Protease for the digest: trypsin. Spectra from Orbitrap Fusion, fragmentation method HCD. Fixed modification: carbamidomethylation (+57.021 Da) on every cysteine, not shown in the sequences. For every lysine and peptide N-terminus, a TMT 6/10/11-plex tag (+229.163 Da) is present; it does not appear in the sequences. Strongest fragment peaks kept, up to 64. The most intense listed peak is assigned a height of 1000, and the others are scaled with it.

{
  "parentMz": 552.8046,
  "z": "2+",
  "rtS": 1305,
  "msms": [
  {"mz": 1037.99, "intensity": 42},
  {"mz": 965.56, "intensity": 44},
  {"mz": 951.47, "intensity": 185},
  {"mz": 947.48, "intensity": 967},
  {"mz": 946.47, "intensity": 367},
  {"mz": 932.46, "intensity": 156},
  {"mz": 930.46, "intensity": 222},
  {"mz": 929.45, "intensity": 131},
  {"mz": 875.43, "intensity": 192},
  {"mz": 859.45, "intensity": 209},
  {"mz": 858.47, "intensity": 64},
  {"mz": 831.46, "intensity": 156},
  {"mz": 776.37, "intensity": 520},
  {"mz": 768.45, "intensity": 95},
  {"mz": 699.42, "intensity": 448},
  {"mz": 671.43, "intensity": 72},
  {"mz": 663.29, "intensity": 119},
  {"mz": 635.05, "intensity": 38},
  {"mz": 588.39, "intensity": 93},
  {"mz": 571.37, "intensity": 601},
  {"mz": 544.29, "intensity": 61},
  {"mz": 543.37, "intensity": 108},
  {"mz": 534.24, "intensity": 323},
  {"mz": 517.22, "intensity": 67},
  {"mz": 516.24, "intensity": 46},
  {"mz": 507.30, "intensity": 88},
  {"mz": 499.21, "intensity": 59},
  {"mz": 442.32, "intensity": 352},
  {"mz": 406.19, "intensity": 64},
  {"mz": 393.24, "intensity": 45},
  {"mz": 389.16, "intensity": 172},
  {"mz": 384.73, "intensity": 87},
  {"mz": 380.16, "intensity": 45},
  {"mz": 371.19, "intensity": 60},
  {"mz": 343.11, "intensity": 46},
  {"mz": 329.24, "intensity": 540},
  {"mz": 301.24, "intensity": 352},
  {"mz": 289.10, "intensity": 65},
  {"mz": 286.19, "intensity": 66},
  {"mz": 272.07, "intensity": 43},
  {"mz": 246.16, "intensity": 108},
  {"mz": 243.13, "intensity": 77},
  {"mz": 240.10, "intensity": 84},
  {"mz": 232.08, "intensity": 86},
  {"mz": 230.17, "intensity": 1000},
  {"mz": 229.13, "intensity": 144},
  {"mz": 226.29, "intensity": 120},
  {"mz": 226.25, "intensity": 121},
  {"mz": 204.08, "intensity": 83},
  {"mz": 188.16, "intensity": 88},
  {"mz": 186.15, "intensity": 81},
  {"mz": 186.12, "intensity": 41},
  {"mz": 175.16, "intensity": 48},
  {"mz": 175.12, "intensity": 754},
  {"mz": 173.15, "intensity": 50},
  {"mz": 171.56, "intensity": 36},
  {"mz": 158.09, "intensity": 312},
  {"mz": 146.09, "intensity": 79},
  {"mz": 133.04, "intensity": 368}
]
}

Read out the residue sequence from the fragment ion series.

Since the precursor at m/z 552.8046 has charge 2+, its neutral mass is 1103.595 Da.

We read the y series from the C-terminus, starting from water plus a proton (19.018):
y1 175.12: +156.10 = R
y2 246.16: +71.04 = A
y3 406.19: +160.03 = C(+57.02)
y4 534.24: +128.05 = Q
y5 663.29: +129.05 = E
y6 776.37: +113.08 = L/I
Gap from the last y ion to MH+: 328.23 = V with the terminal +229.16

Reading from the N-terminal end, the b series starts at a proton (1.007):
b1 329.24: +328.23 = V with the terminal +229.16
b2 442.32: +113.08 = L/I
b3 571.37: +129.05 = E
b4 699.42: +128.05 = Q
b5 859.45: +160.03 = C(+57.02)
MH+ - H2O - last b ion: 227.14 = perhaps A + R, or L/I + N, or Q + V (order unknown)

Record: peptide VLEQCAR, matched; mass 1103.596 Da, calculated. Telling L from I takes more than these masses.

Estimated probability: 99%
Assignments:
175.12,y1
246.16,y2
406.19,y3
534.24,y4
663.29,y5
776.37,y6
329.24,b1
442.32,b2
571.37,b3
699.42,b4
859.45,b5
158.09,y1-17
229.13,y2-17
389.16,y3-17
516.24,y4-18
517.22,y4-17
301.24,a1
543.37,a3
671.43,a4
831.46,a5
544.29,prec-17^2+
204.08,int. CA-28
232.08,int. CA
243.13,int. LE
289.10,int. QC
371.19,int. LEQ
133.04,C(cam) immonium
230.17,intact tag